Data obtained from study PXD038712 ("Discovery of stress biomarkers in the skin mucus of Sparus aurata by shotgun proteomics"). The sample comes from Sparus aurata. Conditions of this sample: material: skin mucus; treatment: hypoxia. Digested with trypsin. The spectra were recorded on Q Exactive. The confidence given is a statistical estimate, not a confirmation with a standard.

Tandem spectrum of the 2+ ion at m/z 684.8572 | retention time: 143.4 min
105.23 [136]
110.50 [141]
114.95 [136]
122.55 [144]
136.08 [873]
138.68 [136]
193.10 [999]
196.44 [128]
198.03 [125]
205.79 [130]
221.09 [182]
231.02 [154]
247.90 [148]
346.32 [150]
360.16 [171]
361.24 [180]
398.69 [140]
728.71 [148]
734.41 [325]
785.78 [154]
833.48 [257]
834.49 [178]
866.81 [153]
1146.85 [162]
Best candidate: GYSDIVEMLLTK
Assignment confidence: 0.90
Molecular formula: C61H101N13O20S
Theoretical neutral mass: 1367.7007 Da
Share of listed intensity explained: 55%
Backbone bonds with an ion: 4 of 11
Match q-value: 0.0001
Species: Sparus aurata
Order not fixed by the main ion series: G1-Y2, S3-I5, E7-L9, L10-K12
Peaks accounted for: 136.08: imm Y, 193.10: a2, 221.09: b2, 360.16: int(VEM), 361.24: y3, 734.41: y6, 833.48: y7